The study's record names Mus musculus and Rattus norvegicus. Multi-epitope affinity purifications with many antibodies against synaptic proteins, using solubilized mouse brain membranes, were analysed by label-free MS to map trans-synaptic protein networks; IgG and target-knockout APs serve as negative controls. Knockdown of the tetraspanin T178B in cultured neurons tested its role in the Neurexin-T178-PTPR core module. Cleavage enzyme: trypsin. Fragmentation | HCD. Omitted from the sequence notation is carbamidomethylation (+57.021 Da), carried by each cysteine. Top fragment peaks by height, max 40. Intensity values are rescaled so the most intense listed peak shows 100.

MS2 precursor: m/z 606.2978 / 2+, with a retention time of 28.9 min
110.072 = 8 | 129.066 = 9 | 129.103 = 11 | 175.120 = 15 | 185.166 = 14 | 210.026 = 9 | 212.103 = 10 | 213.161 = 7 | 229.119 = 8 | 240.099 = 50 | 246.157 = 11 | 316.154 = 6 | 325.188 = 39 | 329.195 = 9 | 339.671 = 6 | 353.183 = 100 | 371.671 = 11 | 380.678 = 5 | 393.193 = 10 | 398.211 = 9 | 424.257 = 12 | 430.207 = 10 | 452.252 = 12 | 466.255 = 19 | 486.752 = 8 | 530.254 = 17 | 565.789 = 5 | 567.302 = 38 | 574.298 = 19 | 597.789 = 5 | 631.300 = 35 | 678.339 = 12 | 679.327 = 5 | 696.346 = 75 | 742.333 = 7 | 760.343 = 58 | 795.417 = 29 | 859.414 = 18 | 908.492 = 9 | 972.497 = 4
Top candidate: (pyro)-QQLVETHM(ox)AR
Match confidence: 0.99
PTMs: cyclisation to pyroglutamate on the N-terminus and oxidation on M8
Elemental formula: C50H82N16O17S
Calculated monoisotopic mass: 1210.5765 Da
Error: +3.8 ppm
Measured neutral mass: 1210.581 Da
Assigned peaks: 353.183 -> b3 | 696.346 -> y6-CH4SO | 760.343 -> y6 | 240.099 -> b2 | 325.188 -> a3 | 567.302 -> y5-CH4SO | 631.300 -> y5 | 795.417 -> y7-CH4SO | 466.255 -> y4-CH4SO | 574.298 -> precursor-CH4SO++ | 859.414 -> y7 | 530.254 -> y4 | 175.120 -> y1 | 185.166 -> LV-CO internal | 452.252 -> b4 | 424.257 -> a4 | 371.671 -> y6-H2O++ | 246.157 -> y2 | 430.207 -> y7++ | 212.103 -> a2 | 393.193 -> y3 | 329.195 -> y3-CH4SO | 398.211 -> y7-CH4SO++ | 486.752 -> y8++ | 110.072 -> imm. H | 229.119 -> VE internal | 213.161 -> LV internal | 742.333 -> y6-H2O | 316.154 -> y5++ | 380.678 -> y6++ | 597.789 -> precursor-NH3++ | 972.497 -> y8